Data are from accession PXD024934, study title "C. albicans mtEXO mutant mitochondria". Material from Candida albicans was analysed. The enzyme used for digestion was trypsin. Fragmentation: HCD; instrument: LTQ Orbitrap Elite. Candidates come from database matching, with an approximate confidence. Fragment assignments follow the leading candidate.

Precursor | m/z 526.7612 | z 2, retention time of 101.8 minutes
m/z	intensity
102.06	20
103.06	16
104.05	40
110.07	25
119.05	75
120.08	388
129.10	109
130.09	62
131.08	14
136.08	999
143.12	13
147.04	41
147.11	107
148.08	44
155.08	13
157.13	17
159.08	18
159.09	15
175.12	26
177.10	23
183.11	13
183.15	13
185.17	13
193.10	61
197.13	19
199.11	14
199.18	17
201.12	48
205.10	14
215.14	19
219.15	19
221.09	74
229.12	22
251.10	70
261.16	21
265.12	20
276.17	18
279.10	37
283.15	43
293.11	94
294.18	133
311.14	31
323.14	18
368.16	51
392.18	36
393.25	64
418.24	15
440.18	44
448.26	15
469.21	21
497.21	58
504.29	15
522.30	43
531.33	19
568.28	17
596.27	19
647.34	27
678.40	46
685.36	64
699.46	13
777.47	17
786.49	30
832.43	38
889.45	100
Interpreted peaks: 147.11 (y1 +K), 294.18 (y2 +F), 393.25 (y3 +V), 522.30 (y4 +E), 685.36 (y5 +Y), 832.43 (y6 +F), 889.45 (y7 +G), 221.09 (b2 +YG), 368.16 (b3 +F), 129.10 (y1-H2O), 130.09 (y1-NH3), 276.17 (y2-H2O), 193.10 (a2), 177.10 (GF-CO internal), 201.12 (EV-CO internal), 205.10 (GF internal), 229.12 (EV internal), 265.12 (YE-CO internal), 283.15 (FY-CO internal), 293.11 (YE internal), 311.14 (FY internal), 392.18 (YEV internal), 440.18 (FYE internal), 497.21 (GFYE internal), 102.06 (immonium E), 120.08 (immonium F), 136.08 (immonium Y)
Ranking:
- YGFYEVFK (99%)
Elemental formula: C54H69N9O13 | Theoretical neutral mass: 1051.5015 Da | Precursor mass error: +6.0 ppm | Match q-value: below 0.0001 | Protein: Mitochondrial thiamine pyrophosphate carrier 1 (CAALFM_C209590CA, Q59YD1)